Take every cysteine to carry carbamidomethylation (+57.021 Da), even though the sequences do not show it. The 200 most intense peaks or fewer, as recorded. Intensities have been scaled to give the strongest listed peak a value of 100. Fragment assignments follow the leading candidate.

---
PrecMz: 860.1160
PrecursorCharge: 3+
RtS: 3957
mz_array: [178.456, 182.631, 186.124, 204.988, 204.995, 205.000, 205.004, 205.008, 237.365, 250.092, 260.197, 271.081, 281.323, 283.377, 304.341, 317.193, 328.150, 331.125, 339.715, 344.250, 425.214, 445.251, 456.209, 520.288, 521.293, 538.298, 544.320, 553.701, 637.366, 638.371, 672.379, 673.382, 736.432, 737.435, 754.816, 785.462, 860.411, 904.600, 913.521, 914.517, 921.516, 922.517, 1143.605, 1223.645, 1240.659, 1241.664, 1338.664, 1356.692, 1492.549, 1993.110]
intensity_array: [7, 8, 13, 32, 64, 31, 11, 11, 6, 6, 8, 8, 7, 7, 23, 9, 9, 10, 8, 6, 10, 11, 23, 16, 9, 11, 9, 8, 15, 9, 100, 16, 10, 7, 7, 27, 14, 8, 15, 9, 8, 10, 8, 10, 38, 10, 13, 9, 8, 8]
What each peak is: 317.19 (y3); 445.25 (y4); 544.32 (y5); 672.38 (y7); 785.46 (y8); 913.52 (y9); 1143.61 (y11); 1240.66 (y12); 425.21 (b4); 538.30 (b5); 637.37 (b6); 736.43 (b7); 921.52 (b9); 1223.65 (b12); 1338.66 (b13); 520.29 (b5-H2O); 328.15 (int PTE); 331.13 (int SQD); 456.21 (int PTEQ); 521.29 (b5-H2O iso1); 638.37 (b6 iso1); 673.38 (y7 iso1); 737.44 (b7 iso1); 914.52 (y9 iso1); 1241.66 (y12 iso1)
Call: SLHSIVVNASSQDPTEQLGAVQAAR
Certainty: 0.99
Modified residues: none
Precursor mass error: +4.4 ppm
Explained intensity: 55%
Measured neutral mass: 2577.326 Da
Order not fixed by the main ion series: S1-S4, N8-A9, S10-Q12, T15-E16, G19-A20, A23-R25

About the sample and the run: The protease here was trypsin. Mass spectrometer: Q Exactive.